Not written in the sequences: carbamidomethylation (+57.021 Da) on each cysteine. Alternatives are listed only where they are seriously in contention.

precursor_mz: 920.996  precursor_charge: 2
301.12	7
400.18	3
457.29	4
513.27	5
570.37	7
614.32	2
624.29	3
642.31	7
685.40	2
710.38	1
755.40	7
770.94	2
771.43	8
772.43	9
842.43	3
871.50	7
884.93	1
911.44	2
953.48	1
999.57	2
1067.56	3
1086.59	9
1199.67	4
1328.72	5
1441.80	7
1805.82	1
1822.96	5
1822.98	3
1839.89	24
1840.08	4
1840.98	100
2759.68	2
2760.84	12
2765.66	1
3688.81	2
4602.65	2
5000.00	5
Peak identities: y(4) 457.29, y(5) 570.37, y(6) 685.40, y(7) 772.43, y(8) 871.50, y(9) 999.57, y(10) 1086.59, y(11) 1199.67, y(12) 1328.72, y(13) 1441.80, y(14)++ 770.94, b(3) 301.12, b(4) 400.18, b(5) 513.27, b(6) 642.31, b(7) 755.40, b(8) 842.43, a(6) 614.32, precursor 1840.98
Best match: DGQVIELSQVSDIRPGK
Reliability: 0.99
Modified residues: none; Cleavages seen: 11 of 16; Observed mass: 1839.977 Da; Order not shown by the fragments: D1-Q3, R14-K17

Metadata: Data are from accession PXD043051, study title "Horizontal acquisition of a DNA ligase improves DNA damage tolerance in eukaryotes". Sample: Adineta vaga. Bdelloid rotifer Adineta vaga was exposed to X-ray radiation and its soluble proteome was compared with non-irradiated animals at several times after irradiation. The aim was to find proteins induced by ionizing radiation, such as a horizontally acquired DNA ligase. Sample conditions: material: whole animal soluble protein extract. Proteins were digested with trypsin. The mass spectrometer used for acquisition was timsTOF Pro.